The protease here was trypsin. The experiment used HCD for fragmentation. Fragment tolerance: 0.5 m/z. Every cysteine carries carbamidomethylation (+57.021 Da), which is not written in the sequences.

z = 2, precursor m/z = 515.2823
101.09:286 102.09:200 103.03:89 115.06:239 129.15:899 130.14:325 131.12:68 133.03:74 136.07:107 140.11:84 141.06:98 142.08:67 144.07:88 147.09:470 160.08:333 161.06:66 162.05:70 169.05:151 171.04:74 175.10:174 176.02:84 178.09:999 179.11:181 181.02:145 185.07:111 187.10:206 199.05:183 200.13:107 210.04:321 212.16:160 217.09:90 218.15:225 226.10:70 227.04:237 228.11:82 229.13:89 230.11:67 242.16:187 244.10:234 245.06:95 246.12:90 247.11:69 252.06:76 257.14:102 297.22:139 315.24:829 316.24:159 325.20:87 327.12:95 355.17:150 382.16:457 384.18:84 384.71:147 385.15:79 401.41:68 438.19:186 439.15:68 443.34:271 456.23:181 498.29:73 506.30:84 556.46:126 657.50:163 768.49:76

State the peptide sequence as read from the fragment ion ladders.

For the precursor at m/z 515.2823 in charge state 2+, the neutral mass is 1028.550 Da.

From a start of water plus a proton (19.018), the y ions read from the C-terminal end:
y1 147.09: +128.07 = K/Q
y2 218.15: +71.06 = A
y3 315.24: +97.09 = P
y4 443.34: +128.10 = K/Q
y5 556.46: +113.12 = L/I
y6 657.50: +101.04 = T
Beyond the last y ion, up to the whole peptide (MH+): 372.06 = tentatively W + W

Putting the steps together: (372.06 Da)TL(K/Q)PA(K/Q). This is not a full sequence. Leu and Ile weigh the same, so both are written L.

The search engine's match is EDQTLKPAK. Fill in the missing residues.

EDQ accounts for the 372.06 gap (calc. 372.128).
Calculated mass 1028.550 Da; observed 1028.550 Da.

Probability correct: 99%
What each peak is: 129.15 (y1-H2O) | 315.24 (y3) | 147.09 (y1) | 443.34 (y4) | 227.04 (b2-H2O) | 218.15 (y2) | 456.23 (b4-H2O) | 657.50 (y6) | 355.17 (b3-H2O) | 297.22 (y3-H2O) | 556.46 (y5) | 245.06 (b2) | 217.09 (a2) | 506.30 (parent-H2O++) | 768.49 (y7-NH3)